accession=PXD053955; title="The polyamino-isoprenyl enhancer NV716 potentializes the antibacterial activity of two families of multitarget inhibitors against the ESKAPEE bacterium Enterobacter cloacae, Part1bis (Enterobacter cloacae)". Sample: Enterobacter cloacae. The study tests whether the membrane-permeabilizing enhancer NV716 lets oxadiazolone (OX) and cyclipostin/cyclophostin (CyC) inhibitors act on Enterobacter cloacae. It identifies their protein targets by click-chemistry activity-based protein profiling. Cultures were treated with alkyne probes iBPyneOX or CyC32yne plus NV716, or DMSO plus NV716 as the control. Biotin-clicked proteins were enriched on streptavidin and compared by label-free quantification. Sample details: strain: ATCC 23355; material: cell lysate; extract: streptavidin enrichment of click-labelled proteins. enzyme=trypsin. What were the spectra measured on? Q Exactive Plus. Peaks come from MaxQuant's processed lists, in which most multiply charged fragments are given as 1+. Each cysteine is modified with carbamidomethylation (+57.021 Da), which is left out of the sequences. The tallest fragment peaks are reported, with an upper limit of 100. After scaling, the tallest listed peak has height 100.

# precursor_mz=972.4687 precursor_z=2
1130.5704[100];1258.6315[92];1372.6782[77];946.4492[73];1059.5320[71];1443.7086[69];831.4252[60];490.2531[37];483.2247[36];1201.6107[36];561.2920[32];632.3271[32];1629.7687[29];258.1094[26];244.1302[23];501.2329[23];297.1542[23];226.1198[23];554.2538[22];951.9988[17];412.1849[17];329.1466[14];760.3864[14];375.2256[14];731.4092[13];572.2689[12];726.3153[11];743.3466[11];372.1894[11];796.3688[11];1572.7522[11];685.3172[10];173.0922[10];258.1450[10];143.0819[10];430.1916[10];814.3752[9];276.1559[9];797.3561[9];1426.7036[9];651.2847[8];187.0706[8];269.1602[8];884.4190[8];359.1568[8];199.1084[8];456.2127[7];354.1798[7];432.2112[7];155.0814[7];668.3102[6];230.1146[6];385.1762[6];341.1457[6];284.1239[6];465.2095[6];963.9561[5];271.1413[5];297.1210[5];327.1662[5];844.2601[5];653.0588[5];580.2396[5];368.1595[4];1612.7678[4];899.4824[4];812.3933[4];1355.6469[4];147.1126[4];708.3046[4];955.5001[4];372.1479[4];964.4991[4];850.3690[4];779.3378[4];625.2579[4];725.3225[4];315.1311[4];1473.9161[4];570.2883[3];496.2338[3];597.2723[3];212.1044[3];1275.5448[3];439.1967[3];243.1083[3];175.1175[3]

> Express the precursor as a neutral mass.
In daltons, 1942.923, from (m/z − 1.00728) × 2.

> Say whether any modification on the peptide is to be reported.
No.

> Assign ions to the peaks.
147.1126 → y1 +K
276.1559 → y2 +E
375.2256 → y3 +V
490.2531 → y4 +D
561.2920 → y5 +A
632.3271 → y6 +A
760.3864 → y7 +Q
831.4252 → y8 +A
946.4492 → y9 +D
1059.5320 → y10 +L
1130.5704 → y11 +A
1201.6107 → y12 +A
1258.6315 → y13 +G
1372.6782 → y14 +N
1443.7086 → y15 +A
1572.7522 → y16 +E
1629.7687 → y17 +G
143.0819 → b2 +AA
244.1302 → b3 +T
372.1894 → b5 +AG
501.2329 → b6 +E
572.2689 → b7 +A
814.3752 → b10 +NGA
258.1450 → y2-H2O
1355.6469 → y14-NH3
1612.7678 → y17-NH3
226.1198 → b3-H2O
297.1542 → b4-H2O
354.1798 → b5-H2O
483.2247 → b6-H2O
554.2538 → b7-H2O
668.3102 → b8-H2O
725.3225 → b9-H2O
726.3153 → b9-NH3
796.3688 → b10-H2O
963.9561 → p-NH3^2+
155.0814 → internal-AT-H2O
173.0922 → internal-AT
187.0706 → internal-GE
212.1044 → internal-TAG-H2O
230.1146 → internal-TAG
243.1083 → internal-ANG
258.1094 → internal-AGE
271.1413 → internal-AQA
297.1210 → internal-EAN-H2O
315.1311 → internal-EAN
329.1466 → internal-AGEA
359.1568 → internal-TAGE

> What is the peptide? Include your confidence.
1) AATAGEANGAALDAQAADVEK (confidence 0.99)